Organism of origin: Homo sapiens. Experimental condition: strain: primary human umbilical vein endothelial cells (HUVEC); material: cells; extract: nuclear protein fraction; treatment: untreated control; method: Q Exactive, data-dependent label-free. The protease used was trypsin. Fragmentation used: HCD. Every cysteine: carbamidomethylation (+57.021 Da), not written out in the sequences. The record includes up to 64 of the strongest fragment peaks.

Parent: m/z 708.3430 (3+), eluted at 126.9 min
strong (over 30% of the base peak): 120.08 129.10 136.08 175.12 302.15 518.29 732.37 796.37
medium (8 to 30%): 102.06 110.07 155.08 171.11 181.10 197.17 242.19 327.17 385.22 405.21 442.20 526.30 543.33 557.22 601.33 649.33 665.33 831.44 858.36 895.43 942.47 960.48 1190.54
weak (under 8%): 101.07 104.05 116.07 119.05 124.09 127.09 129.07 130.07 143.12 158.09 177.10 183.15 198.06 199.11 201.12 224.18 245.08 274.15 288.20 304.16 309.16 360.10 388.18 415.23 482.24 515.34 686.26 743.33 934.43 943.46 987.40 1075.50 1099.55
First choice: KLPGFPTQDDEVM(ox)MLTER
Match confidence: 0.65
Alternatives: KLPGFPTQDDEVMM(ox)LTER, probability 0.35
Protein: Probable ATP-dependent RNA helicase DDX47 (DDX47, Q9H0S4); Protein positions: 385-402; Precursor neutral mass: 2122.007 Da
Identified fragments for the leading candidate: 101.07 -> imm Q; 102.06 -> imm E; 104.05 -> imm M; 120.08 -> imm F; 158.09 -> y1-17; 175.12 -> y1; 224.18 -> b2-18; 242.19 -> b2; 302.15 -> int(PGF); 304.16 -> y2; 309.16 -> int(PTQ-18); 327.17 -> int(PTQ); 360.10 -> int(DDE); 388.18 -> y3-17; 405.21 -> y3; 415.23 -> int(LPGF); 442.20 -> int(PTQD); 515.34 -> a5; 518.29 -> y4; 526.30 -> b5-17; 543.33 -> b5; 557.22 -> int(PTQDD); 649.33 -> y5; 686.26 -> int(PTQDDE); 732.37 -> y6-64; 796.37 -> y6; 831.44 -> y7-64; 895.43 -> y7; 960.48 -> y8-64; 1075.50 -> y9-64; 1190.54 -> y10-64